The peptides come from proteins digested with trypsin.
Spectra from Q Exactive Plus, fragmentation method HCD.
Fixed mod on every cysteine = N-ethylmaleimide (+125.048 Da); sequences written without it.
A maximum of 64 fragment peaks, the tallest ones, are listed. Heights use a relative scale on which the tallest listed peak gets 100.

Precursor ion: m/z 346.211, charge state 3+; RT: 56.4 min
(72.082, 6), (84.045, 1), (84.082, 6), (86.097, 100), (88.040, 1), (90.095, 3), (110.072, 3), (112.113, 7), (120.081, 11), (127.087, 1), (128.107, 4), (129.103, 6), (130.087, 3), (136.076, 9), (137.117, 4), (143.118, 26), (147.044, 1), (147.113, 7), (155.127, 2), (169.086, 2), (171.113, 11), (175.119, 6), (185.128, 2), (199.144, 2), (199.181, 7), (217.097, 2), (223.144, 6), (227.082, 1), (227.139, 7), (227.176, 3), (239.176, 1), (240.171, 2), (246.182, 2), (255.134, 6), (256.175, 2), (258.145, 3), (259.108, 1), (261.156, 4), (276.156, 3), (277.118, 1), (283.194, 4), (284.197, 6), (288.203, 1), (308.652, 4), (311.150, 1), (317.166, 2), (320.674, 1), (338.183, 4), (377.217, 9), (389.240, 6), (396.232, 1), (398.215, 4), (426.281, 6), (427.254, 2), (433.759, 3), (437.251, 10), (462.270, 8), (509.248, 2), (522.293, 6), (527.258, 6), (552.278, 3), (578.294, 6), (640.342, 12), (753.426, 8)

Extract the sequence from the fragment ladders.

Neutral mass 1035.611 Da (precursor m/z 346.211, 3+).

Starting from water plus a proton (19.018), the y series reads from the C-terminus:
y1 147.113: +128.095 = K
y2 261.156: +114.043 = N
y3 398.215: +137.059 = H
y4 527.258: +129.043 = a gap consistent with E
y5 640.342: +113.084 = L/I
y6 753.426: +113.084 = L/I
Remainder from the last y ion to MH+: 283.19 = a gap that this step does not resolve

b series, reading in from the N-terminus, initial value a proton (1.007):
b2 171.113: +170.106 = a gap (could be A + V, or G + L/I, in either order)
b3 284.197: +113.084 = L/I

These steps get as far as <gap 170.106>LLL<gap 129.043>HNK, leaving the gaps open. L = Leu or Ile.

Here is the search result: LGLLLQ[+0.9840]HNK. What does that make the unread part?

LG weighs 170.106, for the gap of 170.106.
Q[+0.9840] weighs 129.043, for the gap of 129.043.
Peptide mass: 1035.608 Da (calculated).

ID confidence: 0.99
Marked peaks: 84.082 (immonium K-NH3); 86.097 (immonium L/I); 110.072 (immonium H); 129.103 (y1-H2O); 130.087 (y1-NH3); 143.118 (a2); 147.113 (y1); 171.113 (b2); 199.181 (int(LL-CO)); 227.176 (int(LL)); 261.156 (y2); 284.197 (b3); 320.674 (y5 2+); 377.217 (y6 2+); 398.215 (y3); 433.759 (y7 2+); 462.270 (y8 2+); 509.248 (y4-H2O); 527.258 (y4); 640.342 (y5); 753.426 (y6)